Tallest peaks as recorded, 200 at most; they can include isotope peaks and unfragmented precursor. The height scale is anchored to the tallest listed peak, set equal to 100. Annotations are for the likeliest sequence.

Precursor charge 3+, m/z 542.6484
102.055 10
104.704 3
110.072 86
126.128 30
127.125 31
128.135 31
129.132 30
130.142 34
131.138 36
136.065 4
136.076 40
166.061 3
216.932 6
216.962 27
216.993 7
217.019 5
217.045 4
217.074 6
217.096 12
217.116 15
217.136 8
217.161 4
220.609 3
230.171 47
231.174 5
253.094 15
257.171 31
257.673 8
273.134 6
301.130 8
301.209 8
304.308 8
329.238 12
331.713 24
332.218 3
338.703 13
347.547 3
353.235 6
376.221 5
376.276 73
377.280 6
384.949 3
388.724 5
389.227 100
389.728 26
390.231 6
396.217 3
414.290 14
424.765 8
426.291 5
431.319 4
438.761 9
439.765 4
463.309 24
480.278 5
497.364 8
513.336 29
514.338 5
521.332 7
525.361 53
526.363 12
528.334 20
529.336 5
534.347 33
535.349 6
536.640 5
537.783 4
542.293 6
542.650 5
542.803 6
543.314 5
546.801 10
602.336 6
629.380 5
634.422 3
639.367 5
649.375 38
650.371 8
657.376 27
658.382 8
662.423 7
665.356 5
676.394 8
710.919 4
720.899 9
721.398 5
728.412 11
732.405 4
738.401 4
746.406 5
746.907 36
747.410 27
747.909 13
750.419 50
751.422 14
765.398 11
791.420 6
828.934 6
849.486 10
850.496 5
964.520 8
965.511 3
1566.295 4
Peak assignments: 376.276 y(1) +K(tmt), 463.309 y(2) +S, 534.347 y(3) +A, 649.375 y(4) +D, 750.419 y(5) +T, 849.486 y(6) +V, 964.520 y(7) +D, 329.238 b(1) +(tmt)-V, 426.291 b(2) +P, 525.361 b(3) +V, 662.423 b(4) +H, 331.713 b(4)(2+), 389.227 b(5)(2+) +D, 438.761 b(6)(2+) +V, 546.801 b(8)(2+) +TD, 732.405 y(5)-H2O, 480.278 b(7)-H2O(2+), 497.364 a(3), 634.422 a(4), 536.640 p-H2O(3+), 542.650 p(3+), 253.094 HD internal, 110.072 imm. H, 230.171 cleaved tag, 126.128 reporter, 127.125 reporter, 128.135 reporter, 129.132 reporter, 130.142 reporter, 131.138 reporter, 231.174 cleaved tag+i, 332.218 b(4)(2+)+i, 377.280 y(1)+i, 389.728 b(5)(2+)+i, 390.231 b(5)(2+)+2i, 526.363 b(3)+i, 535.349 y(3)+i, 751.422 y(5)+i, 850.496 y(6)+i
What it could be:
- (tmt)-VPVHDVTDASK(tmt) | secure, 99%
Modified residues: a TMT 6/10/11-plex tag on the N-terminus and a TMT 6/10/11-plex tag on K11; Chemical formula: C66[13C]8H122N16[15N]2O22; Theoretical neutral mass: 1624.9190 Da; Intensity explained: 60%; Backbone bonds with an ion: 10 of 10; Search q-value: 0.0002; Source protein: Filamin A (Flna, A0A8I5ZV49); Protein's organism: Rattus norvegicus; Neutral mass: 1624.923 Da; Order not fixed by the main ion series: none

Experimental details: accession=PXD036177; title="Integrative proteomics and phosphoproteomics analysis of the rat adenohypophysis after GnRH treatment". In terms of species, the sample is from Rattus norvegicus. Conditions of this sample: material: adenohypophysis; multiplexed conditions: negative control and GnRH (gonadorelin) treated. Digestion enzyme: trypsin. MS/MS on Q Exactive HF, fragmentation by HCD.